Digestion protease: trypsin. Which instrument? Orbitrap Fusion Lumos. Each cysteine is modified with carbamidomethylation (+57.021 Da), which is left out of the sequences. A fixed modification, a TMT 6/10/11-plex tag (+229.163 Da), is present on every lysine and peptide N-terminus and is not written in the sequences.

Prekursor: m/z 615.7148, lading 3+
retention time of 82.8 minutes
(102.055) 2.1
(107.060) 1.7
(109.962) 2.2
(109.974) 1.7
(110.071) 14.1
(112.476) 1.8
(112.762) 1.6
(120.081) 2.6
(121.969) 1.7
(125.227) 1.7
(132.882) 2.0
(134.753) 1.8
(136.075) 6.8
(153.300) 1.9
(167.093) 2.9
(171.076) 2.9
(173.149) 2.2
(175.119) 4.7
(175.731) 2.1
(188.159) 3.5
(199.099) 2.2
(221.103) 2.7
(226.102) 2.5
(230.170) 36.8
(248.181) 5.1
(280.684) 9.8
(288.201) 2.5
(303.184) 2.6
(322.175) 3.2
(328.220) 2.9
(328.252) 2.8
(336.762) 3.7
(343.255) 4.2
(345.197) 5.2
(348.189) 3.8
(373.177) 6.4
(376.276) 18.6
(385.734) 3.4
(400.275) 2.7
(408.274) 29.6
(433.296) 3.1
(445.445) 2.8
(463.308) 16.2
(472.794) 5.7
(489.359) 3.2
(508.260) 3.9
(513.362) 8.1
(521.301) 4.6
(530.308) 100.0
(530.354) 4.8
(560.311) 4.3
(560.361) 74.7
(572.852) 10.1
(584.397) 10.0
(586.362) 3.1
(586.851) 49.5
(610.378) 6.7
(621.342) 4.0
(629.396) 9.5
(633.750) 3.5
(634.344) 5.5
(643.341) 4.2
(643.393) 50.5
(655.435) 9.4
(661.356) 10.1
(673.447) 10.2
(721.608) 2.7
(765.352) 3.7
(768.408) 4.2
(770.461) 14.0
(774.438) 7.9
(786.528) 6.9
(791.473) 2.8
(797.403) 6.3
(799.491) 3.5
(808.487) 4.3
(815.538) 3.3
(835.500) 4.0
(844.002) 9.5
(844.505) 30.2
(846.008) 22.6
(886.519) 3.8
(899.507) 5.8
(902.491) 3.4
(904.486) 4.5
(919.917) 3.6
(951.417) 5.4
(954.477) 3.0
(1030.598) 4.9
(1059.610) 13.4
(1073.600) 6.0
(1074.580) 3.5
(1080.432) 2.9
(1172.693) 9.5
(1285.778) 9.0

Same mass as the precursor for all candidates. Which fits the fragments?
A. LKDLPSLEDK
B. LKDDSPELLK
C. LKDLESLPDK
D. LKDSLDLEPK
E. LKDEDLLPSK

Best fit: E

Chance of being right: 99%
Labelled peaks: y1 +K (376.28), y2 +S (463.31), y3 +P (560.36), y3²⁺ (280.68), y4 +L (673.45), y5 +L (786.53), y7 +ED (1030.60), b1 +L (343.26), b3 +KD (815.54), b3²⁺ (408.27), b4²⁺ +E (472.79), b5 +D (1059.61), b5²⁺ (530.31), b6 +L (1172.69), b6²⁺ (586.85), b7 +L (1285.78), b7²⁺ (643.39), y4-H2O (655.44), y4-H2O²⁺ (328.22), b5-H2O²⁺ (521.30), imm. E (102.06), whole tag (230.17)